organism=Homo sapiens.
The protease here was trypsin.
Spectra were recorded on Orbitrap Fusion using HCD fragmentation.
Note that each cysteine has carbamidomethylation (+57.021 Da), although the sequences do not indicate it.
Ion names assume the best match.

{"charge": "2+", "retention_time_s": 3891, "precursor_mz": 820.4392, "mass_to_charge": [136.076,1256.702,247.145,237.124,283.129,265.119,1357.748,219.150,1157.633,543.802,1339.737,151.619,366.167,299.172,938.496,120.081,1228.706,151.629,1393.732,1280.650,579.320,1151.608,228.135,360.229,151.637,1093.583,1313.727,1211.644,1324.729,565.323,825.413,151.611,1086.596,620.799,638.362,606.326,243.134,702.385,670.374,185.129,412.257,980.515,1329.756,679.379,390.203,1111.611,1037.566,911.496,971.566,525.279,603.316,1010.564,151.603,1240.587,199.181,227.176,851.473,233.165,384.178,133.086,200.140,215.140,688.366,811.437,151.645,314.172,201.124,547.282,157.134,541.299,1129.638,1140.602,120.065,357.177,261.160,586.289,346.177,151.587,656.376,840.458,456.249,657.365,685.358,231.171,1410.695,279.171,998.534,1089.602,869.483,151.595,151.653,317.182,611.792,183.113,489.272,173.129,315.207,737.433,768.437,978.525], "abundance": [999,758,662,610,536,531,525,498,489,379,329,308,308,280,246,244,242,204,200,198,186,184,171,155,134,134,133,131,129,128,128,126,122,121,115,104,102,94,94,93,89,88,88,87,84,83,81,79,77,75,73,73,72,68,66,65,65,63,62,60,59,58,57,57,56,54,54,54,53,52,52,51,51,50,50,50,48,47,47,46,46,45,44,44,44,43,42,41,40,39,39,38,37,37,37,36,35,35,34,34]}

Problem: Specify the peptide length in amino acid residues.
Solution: 14 residues in total.

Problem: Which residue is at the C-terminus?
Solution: Residue: threonine (T).

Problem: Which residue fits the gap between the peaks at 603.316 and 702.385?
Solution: The separation is 99.069, consistent with valine (V) at residue mass 99.068.

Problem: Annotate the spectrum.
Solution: y1 +T 120.065, y2 +Y 283.129, y3 +T 384.178, y7 825.413, y8 +I 938.496, y9 +V 1037.566, y10 +N 1151.608, y11 +E 1280.650, y12 +L 1393.732, b2 +VF 247.145, b3 +L 360.229, b4 +E 489.272, b5 +N 603.316, b6 +V 702.385, b8 +IR 971.566, b9 +D 1086.596, b9++ 543.802, b10 +A 1157.633, b10++ 579.320, b11 +V 1256.702, b12 +T 1357.748, b12++ 679.379, y2-H2O 265.119, y3-H2O 366.167, y12-H2O++ 688.366, b5-NH3 586.289, b6-NH3 685.358, b10-NH3 1140.602, b12-H2O 1339.737, b12-H2O++ 670.374, a2 219.150, a10 1129.638, a11 1228.706, a12 1329.756, parent-H2O++ 811.437, internal VT-CO 173.129, internal VT-H2O 183.113, internal VT 201.124, internal LE-CO 215.140, internal FL-CO 233.165, internal LE 243.134, internal FL 261.160, internal LEN 357.177, internal FLE 390.203, internal LENV 456.249, Imm-F 120.081, Imm-Y 136.076

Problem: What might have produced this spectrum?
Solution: VFLENVIRDAVTYT
Reliability: 99%
Other contenders: n/a

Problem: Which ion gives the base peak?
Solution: The peak at m/z 136.076 is assigned to Imm-Y, which represents the immonium ion of tyrosine.

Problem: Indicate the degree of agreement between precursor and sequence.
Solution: The deviation from the calculated m/z of 820.4381 is +1.3 ppm.